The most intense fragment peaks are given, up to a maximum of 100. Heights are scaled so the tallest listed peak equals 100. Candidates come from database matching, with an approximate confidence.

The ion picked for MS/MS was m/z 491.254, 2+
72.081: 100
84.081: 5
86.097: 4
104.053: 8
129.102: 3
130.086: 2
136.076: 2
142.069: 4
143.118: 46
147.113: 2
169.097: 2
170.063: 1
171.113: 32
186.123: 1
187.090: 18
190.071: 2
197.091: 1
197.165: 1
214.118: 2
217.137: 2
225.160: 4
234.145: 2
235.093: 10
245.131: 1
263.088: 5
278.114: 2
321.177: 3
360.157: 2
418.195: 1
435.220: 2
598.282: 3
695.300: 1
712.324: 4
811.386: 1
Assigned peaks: 72.081 -> imm. V; 84.081 -> imm. K-NH3; 129.102 -> y1-H2O; 130.086 -> y1-NH3; 136.076 -> imm. Y; 143.118 -> a2; 147.113 -> y1; 171.113 -> b2; 186.123 -> int. VN-CO; 214.118 -> int. VN; 234.145 -> y2; 278.114 -> int. NY; 321.177 -> y3; 418.195 -> y4-NH3; 435.220 -> y4; 598.282 -> y5; 695.300 -> y6-NH3; 712.324 -> y6; 811.386 -> y7
Interpretation: VAVNYNSSK (prob. 0.99)
Theoretical neutral mass: 980.4927 Da
Cleavages seen: 7 of 8
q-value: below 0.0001
Protein: glucose 1-dehydrogenase [NAD(P)(+)] (fabG, A0A0B6AJ94)
Residues: 33-41
Organism: Priestia megaterium
Neutral mass: 980.493 Da
Order taken from the database: V1-A2

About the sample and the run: Sample organism: Priestia megaterium NBRC 15308 = ATCC 14581. Experimental condition: strain: NBRC 15308 (ATCC 14581). Digestion was done with trypsin. Instrument used: Q Exactive.